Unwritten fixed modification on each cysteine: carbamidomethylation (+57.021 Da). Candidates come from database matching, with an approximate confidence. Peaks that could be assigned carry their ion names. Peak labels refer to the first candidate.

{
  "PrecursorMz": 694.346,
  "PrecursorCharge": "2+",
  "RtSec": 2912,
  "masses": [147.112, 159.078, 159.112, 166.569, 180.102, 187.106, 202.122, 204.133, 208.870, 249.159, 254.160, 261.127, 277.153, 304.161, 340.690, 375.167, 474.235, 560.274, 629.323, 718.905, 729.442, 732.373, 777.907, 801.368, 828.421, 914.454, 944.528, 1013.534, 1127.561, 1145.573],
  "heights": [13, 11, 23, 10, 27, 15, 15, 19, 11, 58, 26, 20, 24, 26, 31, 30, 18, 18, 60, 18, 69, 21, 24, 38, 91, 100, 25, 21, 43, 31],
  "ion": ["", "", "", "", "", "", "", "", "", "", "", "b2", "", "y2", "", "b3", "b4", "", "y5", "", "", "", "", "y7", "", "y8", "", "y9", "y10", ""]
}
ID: IM[Oxidation]NVIGDPIDER, 99%
Chemical formula: C58H98N16O21S
Backbone bonds with an ion: 6 of 11
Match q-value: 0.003
Precursor neutral mass: 1386.677 Da
Order not fixed by the main ion series: I1-M2, G6-D7, P8-D10, E11-R12

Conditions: Organism(s): Paramecium tetraurelia. The study asks how the Paramecium PiggyMac (Pgm) domesticated transposase and its PgmL partners are targeted during programmed DNA elimination. Proximity labelling proteomes of Pgm and PgmL4a revealed condensin I subunits, and immunoprecipitations of a developmental condensin tested its physical links to the cleavage machinery. The sample was digested using trypsin. Acquired on timsTOF Pro 2.